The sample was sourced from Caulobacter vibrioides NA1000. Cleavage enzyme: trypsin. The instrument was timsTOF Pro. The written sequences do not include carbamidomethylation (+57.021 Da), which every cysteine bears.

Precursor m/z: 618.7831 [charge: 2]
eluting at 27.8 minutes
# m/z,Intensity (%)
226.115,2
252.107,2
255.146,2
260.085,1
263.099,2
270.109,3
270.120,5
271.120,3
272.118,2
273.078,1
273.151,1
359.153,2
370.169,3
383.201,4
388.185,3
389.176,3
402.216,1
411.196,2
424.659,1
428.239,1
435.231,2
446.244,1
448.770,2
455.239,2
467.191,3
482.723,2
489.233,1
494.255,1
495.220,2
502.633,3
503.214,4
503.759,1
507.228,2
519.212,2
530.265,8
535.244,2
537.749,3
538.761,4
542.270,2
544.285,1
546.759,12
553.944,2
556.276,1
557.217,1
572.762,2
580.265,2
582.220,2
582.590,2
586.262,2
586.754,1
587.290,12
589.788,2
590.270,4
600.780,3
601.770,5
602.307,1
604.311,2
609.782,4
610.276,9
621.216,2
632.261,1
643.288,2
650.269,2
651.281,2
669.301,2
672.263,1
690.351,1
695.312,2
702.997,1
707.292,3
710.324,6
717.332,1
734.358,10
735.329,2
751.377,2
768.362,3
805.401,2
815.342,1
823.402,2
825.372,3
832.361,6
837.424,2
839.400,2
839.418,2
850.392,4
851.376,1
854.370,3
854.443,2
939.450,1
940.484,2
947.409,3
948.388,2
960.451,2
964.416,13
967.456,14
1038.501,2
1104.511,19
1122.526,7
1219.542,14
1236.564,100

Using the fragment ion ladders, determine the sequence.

The precursor ion at m/z 618.7831 carries charge 2+, so its neutral mass is 1235.552 Da.

Reading the y ions from the C-terminus, with water plus a proton (19.018) as the start:
y2 270.120: +251.102 = maybe H + N; order not shown
y3 383.201: +113.081 = L/I
y4 530.265: +147.064 = F
y5 587.290: +57.025 = G
y6 734.358: +147.068 = F
y8 964.416: +230.058 = a mass that would fit D + D
MH+ exceeds the last y ion by 272.14, corresponding to a gap (residues unknown)

From the N-terminus, the b series, with one proton (1.007) as its origin:
b ion 273.151: +272.144 = a gap (residues unknown)
b ion 388.185: +115.034 = D
b ion 503.214: +115.029 = D
b ion 650.269: +147.055 = F
b ion 707.292: +57.023 = G
b ion 854.370: +147.078 = F
b ion 967.456: +113.086 = L/I
b ion 1104.511: +137.055 = H
From the last b ion up to MH+ less water: 114.04 = N

Result: [272.144 Da]DDFGFLHN, incomplete where a mass is shown. Leu and Ile weigh the same, so both are written L.

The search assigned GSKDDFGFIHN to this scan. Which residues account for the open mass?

- GSK: calculated 272.148, observed 272.144
The peptide's calculated mass is 1235.557 Da.

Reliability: 0.99
Fragment annotation:
252.107: b5++
255.146: b3-H2O
270.120: y2
273.151: b3
359.153: internal-KDD
370.169: b4-H2O
383.201: y3
388.185: b4
455.239: internal-GFIH
467.191: internal-DFGF
503.214: b5
530.265: y4
537.749: y9-H2O++
546.759: y9++
587.290: y5
590.270: y10++
609.782: precursor-H2O++
610.276: precursor-NH3++
632.261: b6-H2O
650.269: b6
707.292: b7
717.332: y6-NH3
734.358: y6
832.361: y7-NH3
854.370: b8
939.450: a9
964.416: y8
967.456: b9
1104.511: b10
1236.564: precursor